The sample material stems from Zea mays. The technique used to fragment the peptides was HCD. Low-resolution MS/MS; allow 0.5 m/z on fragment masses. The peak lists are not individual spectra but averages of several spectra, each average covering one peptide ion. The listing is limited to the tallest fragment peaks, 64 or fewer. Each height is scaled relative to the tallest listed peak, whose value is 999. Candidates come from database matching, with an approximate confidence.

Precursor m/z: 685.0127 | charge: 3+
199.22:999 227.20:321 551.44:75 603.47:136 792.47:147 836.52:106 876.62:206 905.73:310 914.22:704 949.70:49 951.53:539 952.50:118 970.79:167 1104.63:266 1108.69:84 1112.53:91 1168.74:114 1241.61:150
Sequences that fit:
#1 LLNLEDNHIDSWDEIVK, fairly confident
Chemical formula: C91H141N23O31
Calculated mass: 2052.0164 Da
Explained intensity: 65%
Cleavages seen: 6 of 16
Stretches of unproven order: N3-N7, I9-D10, S11-W12, D13-K17
Labelled peaks: {"199.22": "a2", "914.22": "y15(2+)", "227.20": "b2", "1104.63": "y9", "876.62": "y7", "970.79": "y16(2+)", "1241.61": "y10", "603.47": "y5", "949.70": "b8"}